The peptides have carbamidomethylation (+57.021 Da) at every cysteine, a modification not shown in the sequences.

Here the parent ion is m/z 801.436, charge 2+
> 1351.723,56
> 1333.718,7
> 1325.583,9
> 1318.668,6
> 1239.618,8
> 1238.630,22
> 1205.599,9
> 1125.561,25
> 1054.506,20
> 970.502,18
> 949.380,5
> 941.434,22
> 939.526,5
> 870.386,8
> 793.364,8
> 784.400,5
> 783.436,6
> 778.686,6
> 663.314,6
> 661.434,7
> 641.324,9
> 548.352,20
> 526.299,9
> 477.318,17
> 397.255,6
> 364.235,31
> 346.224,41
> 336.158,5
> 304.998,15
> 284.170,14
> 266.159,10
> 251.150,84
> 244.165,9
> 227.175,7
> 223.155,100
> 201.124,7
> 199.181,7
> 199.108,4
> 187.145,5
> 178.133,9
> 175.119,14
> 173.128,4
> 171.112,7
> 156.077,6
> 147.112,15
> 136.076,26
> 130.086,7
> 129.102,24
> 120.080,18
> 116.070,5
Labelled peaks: 129.102 -> y1-H2O; 130.086 -> y1-NH3; 147.112 -> y1; 199.181 -> IL-CO internal; 223.155 -> a2; 227.175 -> IL internal; 251.150 -> b2; 266.159 -> y2-H2O; 284.170 -> y2; 346.224 -> b3-H2O; 364.235 -> b3; 397.255 -> y3; 477.318 -> b4; 526.299 -> y4; 548.352 -> b5; 641.324 -> y5; 661.434 -> b6; 870.386 -> y7; 941.434 -> y8; 1054.506 -> y9; 1125.561 -> y10; 1205.599 -> b11; 1238.630 -> y11; 1333.718 -> y12-H2O; 1351.723 -> y12
Suggested sequence: HILLAIANDDELHK
ID confidence: secure
Competing matches: none
PTMs: none | Elemental formula: C71H116N20O22 | Calculated monoisotopic mass: 1600.8573 Da | Explained intensity: 73% | Bonds covered: 11 of 13 | Neutral mass: 1600.857 Da

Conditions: Cleaved with trypsin. Mass spectrometer: Q Exactive HF-X. Fragmentation method: HCD.